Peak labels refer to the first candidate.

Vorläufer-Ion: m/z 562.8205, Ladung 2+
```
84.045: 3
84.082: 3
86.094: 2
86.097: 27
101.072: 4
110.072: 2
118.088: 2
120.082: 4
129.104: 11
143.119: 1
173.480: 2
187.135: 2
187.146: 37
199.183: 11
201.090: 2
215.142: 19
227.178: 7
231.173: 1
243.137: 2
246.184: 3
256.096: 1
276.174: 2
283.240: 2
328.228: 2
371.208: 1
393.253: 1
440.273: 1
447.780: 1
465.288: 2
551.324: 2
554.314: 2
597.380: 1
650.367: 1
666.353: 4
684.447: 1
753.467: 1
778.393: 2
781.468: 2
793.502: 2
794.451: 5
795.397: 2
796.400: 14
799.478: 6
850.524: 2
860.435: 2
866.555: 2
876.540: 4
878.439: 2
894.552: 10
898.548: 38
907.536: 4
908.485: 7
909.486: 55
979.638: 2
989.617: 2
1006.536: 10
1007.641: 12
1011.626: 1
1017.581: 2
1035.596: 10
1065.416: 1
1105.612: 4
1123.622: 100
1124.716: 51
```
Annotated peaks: 84.045 = Q-NH3 immonium; 86.097 = L/I immonium; 101.072 = Q immonium; 110.072 = H immonium; 187.146 = a2; 201.090 = y2-NH3; 215.142 = b2; 328.228 = b3; 465.288 = b4; 554.314 = precursor-NH3++; 794.451 = b7; 907.536 = b8; 1017.581 = b9-H2O; 1035.596 = b9
Putative peptide: TLLHITDLQA (99%)
Elemental formula: C50H85N13O16
Precursor mass error: +2.4 ppm
Bonds covered: 6 of 9
Protein: Immunoglobulin superfamily member 3 (IGSF3, O75054)
Location: 103-112
Organism: Homo sapiens
Neutral mass: 1123.626 Da
Order not fixed by the main ion series: T1-L2, I5-D7
Another precursor seems to contribute: TLLEDGTFKV [z=2] - 118.088 = y1; 246.184 = y2; 393.253 = y3; 551.324 = y5; 666.353 = y6; 795.397 = y7; 908.485 = y8

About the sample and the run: The sample was obtained from Homo sapiens. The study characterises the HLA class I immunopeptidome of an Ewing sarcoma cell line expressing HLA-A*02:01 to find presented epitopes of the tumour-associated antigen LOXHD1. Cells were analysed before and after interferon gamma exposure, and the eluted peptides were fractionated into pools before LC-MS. Recorded for this sample: run type: fraction series; strain: SK-N-MC expressing HLA-A*02:01; material: cells; health: Ewing sarcoma; treatment: untreated; extract: HLA class I peptides (bb7.2 immunoprecipitation); fraction: 4. Data were acquired on peptides that had not been treated with a protease. What were the spectra measured on? Orbitrap Fusion.